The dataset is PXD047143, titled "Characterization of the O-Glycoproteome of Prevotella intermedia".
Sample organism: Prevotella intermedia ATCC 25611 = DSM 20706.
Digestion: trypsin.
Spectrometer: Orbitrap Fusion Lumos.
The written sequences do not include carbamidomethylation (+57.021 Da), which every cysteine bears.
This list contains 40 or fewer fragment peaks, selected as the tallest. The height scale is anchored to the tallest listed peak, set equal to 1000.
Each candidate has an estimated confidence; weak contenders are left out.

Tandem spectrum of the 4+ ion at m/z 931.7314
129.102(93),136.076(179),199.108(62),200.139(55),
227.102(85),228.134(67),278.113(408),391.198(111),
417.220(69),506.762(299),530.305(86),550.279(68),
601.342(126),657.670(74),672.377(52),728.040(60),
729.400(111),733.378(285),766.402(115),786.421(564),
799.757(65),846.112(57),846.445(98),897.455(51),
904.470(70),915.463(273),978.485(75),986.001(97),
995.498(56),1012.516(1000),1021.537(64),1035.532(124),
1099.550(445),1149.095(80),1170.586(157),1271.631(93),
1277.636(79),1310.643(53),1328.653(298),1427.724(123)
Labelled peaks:
- y3, 417.220
- y4, 530.305
- y5, 601.342
- y6, 672.377
- y7, 729.400
- y8, 786.421
- y9, 915.463
- y10, 1012.516
- y10^2, 506.762
- y11, 1099.550
- y11^2, 550.279
- y12, 1170.586
- y13, 1271.631
- y14, 1328.653
- y15, 1427.724
- b2, 278.113
- b3, 391.198
- b9, 978.485
- b12, 1277.636
- b19^2, 986.001
- b19^3, 657.670
- b20^2, 1035.532
- b21^3, 733.378
- b22^2, 1149.095
- b22^3, 766.402
- y9-H2O, 897.455
- y10-NH3, 995.498
- y14-H2O, 1310.643
- int(PE-CO), 199.108
- int(AK), 200.139
- int(PE), 227.102
- int(NL), 228.134
- Imm-Y, 136.076
Top candidate: YNLTSEAKAALDNVKAGSHVQVVGTASPEGGAALNQR (confidence 0.99)
Modified residues: none
Formula: C158H259N49O55
Mass error: -0.3 ppm
Explained intensity: 92%
Backbone bonds with an ion: 20 of 36
Measured neutral mass: 3722.896 Da